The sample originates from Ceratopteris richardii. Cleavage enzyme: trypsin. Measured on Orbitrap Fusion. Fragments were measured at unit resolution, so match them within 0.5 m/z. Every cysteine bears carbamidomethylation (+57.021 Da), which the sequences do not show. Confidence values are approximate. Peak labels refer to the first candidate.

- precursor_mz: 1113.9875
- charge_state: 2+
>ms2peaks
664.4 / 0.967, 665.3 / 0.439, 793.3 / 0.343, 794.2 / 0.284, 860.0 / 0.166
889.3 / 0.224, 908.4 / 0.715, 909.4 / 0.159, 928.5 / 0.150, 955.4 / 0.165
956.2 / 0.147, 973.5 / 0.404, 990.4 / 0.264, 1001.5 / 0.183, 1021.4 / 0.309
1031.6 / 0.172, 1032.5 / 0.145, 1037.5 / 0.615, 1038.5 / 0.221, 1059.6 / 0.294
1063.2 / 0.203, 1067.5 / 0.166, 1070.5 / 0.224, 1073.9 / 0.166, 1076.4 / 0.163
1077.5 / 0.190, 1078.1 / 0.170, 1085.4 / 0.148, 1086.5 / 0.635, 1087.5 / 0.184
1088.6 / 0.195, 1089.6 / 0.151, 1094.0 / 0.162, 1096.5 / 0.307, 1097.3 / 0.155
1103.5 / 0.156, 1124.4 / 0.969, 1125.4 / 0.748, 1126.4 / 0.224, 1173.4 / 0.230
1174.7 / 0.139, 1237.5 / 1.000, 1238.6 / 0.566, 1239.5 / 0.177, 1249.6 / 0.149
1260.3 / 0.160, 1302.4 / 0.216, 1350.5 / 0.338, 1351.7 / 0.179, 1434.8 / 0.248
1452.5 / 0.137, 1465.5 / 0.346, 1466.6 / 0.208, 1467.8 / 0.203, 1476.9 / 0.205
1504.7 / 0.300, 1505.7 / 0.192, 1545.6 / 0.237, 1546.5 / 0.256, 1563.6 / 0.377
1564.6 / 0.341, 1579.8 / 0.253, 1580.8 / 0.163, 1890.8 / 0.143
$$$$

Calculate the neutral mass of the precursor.
A neutral mass of 2225.960 Da follows from (m/z − 1.00728) × 2.

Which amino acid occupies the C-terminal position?
It is lysine (K).

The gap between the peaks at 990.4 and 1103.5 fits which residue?
A gap of 113.1 fits leucine or isoleucine (L/I), residue mass 113.1.

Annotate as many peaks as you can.
664.4 → y6
665.3 → y6+i
793.3 → y7
860.0 → b8-NH3
908.4 → y8
909.4 → y8+i
973.5 → b9-NH3
990.4 → b9
1021.4 → y18²⁺
1037.5 → y9
1038.5 → y9+i
1085.4 → b10-H2O
1103.5 → b10
1124.4 → y10
1125.4 → y10+i
1173.4 → b11-NH3
1237.5 → y11
1238.6 → y11+i
1302.4 → b12-NH3
1350.5 → y12
1465.5 → y13
1466.6 → y13+i
1545.6 → b14-H2O
1546.5 → b14-NH3
1563.6 → b14
1564.6 → b14+i
1579.8 → y14
1580.8 → y14+i
1890.8 → b17-H2O

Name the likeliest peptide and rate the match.
ANSMDENDLLSEDEPTFTAK
Posterior probability: 99%

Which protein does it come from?
Plastocyanin (KP509_08G047800, A0A8T2UC04), residues 132 to 151 (shared; other genes: 1).